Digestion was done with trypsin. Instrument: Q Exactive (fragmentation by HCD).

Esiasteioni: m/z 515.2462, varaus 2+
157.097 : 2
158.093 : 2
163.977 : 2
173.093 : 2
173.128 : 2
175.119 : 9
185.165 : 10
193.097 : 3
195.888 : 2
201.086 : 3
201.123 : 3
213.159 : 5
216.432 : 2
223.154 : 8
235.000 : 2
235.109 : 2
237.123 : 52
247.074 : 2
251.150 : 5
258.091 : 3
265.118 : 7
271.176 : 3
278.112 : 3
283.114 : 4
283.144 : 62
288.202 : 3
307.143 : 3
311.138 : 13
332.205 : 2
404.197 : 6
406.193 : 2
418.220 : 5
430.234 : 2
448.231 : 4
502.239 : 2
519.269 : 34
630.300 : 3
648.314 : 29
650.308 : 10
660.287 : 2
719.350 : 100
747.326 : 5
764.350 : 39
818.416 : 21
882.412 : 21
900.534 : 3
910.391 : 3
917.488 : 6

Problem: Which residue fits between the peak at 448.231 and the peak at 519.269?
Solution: The residue matching the gap of 71.038 is alanine (A), residue mass 71.037.

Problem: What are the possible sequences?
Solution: FYAEAC[Carbamidomethyl]LR
ID confidence: confident

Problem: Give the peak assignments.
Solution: y1-17 = 158.093, int(AE-28) = 173.093, y1 = 175.119, int(AE) = 201.086, int(YA) = 235.109, y2-17 = 271.176, a2 = 283.144, y2 = 288.202, b2 = 311.138, y3 = 448.231, y4-17 = 502.239, y4 = 519.269, y5-18 = 630.300, y5 = 648.314, y6 = 719.350, y7 = 882.412

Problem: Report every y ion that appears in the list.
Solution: y1, y2, y3, y4, y5, y6 and y7.

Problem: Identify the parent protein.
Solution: Myo-inositol-1-phosphate synthase GAPDH-like domain-containing protein (aq_1763, O67641), residues 149 to 156.